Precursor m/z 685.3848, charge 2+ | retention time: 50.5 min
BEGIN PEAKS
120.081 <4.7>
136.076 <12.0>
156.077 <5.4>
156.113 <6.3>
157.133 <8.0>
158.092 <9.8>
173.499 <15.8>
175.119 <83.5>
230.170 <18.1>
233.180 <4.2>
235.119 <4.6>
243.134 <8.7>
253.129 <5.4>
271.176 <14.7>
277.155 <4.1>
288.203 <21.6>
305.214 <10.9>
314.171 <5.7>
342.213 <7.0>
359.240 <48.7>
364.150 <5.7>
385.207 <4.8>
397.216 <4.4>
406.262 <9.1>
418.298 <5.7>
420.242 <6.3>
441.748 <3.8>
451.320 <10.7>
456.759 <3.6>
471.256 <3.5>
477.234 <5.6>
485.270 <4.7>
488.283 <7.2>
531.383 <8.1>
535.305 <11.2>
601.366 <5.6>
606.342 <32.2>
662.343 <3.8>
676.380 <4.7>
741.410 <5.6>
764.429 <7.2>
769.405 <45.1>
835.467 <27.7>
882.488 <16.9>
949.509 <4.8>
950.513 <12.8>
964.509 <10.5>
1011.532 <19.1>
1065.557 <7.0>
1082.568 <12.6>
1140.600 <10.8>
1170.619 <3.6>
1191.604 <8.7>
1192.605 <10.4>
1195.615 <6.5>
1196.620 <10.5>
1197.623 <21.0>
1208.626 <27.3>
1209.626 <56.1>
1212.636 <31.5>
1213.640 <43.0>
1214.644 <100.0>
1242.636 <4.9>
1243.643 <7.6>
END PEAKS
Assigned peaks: 175.119 y1 +R, 288.203 y2 +I, 359.240 y3 +A, 488.283 y4 +E, 601.366 y5 +L, 764.429 y6 +Y, 835.467 y7 +A, 964.509 y8 +E, 406.262 b1 +[+304.2071]-T, 535.305 b2 +E, 606.342 b3 +A, 769.405 b4 +Y, 882.488 b5 +L, 1011.532 b6 +E, 1082.568 b7 +A, 158.092 y1-17, 271.176 y2-17, 342.213 y3-17, 471.256 y4-17, 741.410 a4, 676.380 parent-18^2, 243.134 int LE, 277.155 int YL, 314.171 int LEA, 364.150 int EAY, 477.234 int EAYL, 136.076 imm Y, 305.214 cleaved tag
Candidate: [+304.2071]-TEAYLEAIR (prob. 99%)
Modified residues: a TMTpro tag on the N-terminus
Formula: C55[13C]7H101N13[15N]2O19
Backbone bonds with an ion: 8 of 8
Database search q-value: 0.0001
From protein: Secretogranin-3 (Scg3, P47868)
Precursor neutral mass: 1368.755 Da

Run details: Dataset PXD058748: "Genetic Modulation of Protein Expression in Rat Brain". In terms of species, the sample is from Rattus norvegicus. Sample conditions: material: whole brain. Protein digestion was performed with trypsin. Spectra were acquired by HCD fragmentation; the instrument was Orbitrap Fusion.